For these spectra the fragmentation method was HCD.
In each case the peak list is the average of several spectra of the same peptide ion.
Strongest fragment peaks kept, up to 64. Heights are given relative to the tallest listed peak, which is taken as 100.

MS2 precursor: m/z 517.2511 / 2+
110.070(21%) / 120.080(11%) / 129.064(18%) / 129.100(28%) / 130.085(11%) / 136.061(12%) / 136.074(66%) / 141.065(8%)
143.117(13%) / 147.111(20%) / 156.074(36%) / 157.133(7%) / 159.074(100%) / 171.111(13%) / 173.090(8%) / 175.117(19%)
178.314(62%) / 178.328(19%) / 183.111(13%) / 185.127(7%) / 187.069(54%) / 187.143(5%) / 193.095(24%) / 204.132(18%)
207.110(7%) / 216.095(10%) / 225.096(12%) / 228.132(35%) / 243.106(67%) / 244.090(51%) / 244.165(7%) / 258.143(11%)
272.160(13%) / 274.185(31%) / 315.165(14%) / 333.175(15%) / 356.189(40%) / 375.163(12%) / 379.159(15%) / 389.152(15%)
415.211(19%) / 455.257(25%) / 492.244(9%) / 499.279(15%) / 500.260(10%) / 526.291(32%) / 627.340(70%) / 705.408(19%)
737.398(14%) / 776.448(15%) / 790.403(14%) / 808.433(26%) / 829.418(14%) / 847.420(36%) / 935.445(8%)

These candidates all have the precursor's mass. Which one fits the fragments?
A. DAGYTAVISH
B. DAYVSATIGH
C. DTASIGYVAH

DAGYTAVISH, option A. Matched b and y ion counts: 10 for A, 3 for B and 2 for C.

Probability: 99%
Identified fragments: {"immonium H": 110.070, "int(AG)": 129.064, "immonium Y": 136.074, "int(AV-CO)": 143.117, "y1": 156.074, "a2": 159.074, "int(AV)": 171.111, "int(TA)": 173.090, "b2": 187.069, "a3": 216.095, "y2-H2O": 225.096, "y2": 243.106, "b3": 244.090, "int(TAV)": 272.160, "y3": 356.189, "y8-H2O++": 415.211, "y4": 455.257, "y5": 526.291, "y6": 627.340, "y7": 790.403, "y8-H2O": 829.418, "y8": 847.420}